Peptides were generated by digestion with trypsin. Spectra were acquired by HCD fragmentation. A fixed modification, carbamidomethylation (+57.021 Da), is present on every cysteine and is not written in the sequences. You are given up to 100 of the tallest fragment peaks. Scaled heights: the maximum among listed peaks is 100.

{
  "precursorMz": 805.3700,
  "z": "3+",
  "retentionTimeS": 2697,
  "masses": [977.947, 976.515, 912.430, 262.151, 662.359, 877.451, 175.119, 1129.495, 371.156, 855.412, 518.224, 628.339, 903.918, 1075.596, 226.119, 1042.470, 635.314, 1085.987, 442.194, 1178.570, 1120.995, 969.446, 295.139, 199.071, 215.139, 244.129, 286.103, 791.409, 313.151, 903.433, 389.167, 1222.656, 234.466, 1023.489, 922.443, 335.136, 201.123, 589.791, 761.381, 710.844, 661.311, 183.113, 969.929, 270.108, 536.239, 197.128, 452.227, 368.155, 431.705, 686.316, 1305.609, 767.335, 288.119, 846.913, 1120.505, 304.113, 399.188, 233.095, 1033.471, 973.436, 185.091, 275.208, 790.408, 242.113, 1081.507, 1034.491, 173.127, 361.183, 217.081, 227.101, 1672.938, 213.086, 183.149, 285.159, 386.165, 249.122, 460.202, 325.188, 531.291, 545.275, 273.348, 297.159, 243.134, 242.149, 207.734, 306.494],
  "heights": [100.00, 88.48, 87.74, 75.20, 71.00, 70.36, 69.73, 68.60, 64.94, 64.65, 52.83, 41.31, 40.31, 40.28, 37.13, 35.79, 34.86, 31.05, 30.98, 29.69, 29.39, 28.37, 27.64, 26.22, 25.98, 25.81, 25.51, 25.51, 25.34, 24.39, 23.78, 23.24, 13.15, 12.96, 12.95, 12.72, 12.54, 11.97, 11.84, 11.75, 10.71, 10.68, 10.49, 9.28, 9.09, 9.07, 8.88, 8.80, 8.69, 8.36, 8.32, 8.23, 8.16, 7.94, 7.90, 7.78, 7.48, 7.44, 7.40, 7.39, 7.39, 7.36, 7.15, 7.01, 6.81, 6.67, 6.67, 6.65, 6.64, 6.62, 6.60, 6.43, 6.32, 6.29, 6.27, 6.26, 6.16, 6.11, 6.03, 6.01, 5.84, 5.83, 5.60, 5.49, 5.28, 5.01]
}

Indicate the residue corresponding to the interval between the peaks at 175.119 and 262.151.
gap=87.032; residue=serine (S); residue mass=87.032

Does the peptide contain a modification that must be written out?
Yes, as follows: carbamylation on the N-terminus.

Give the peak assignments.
{"y1 +R": 175.119, "y2 +S": 262.151, "y5 +LME": 635.314, "y11++": 661.311, "y12++ +V": 710.844, "y15++ +TST": 855.412, "y16++ +N": 912.430, "y17++ +M": 977.947, "y18++ +E": 1042.470, "y19++ +S": 1085.987, "y20++ +S": 1129.495, "b2 +[+43.0058]-LS": 244.129, "b4 +SE": 460.202, "b20++": 1120.505, "y16-H2O++": 903.433, "y16-NH3++": 903.918, "y17-NH3++": 969.446, "y18-H2O++": 1033.471, "y20-NH3++": 1120.995, "b2-H2O": 226.119, "b3-H2O": 313.151, "b4-H2O": 442.194, "internal TV-CO": 173.127, "internal TV-H2O": 183.113, "internal SE-H2O": 199.071, "internal TV": 201.123, "internal EL-CO": 215.139, "internal SE": 217.081, "internal EL": 243.134, "internal SSE-H2O": 286.103, "internal SSE": 304.113}

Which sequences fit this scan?
[+43.0058]-LSSEMNTSTVNSAREELMESR (prob. 99%)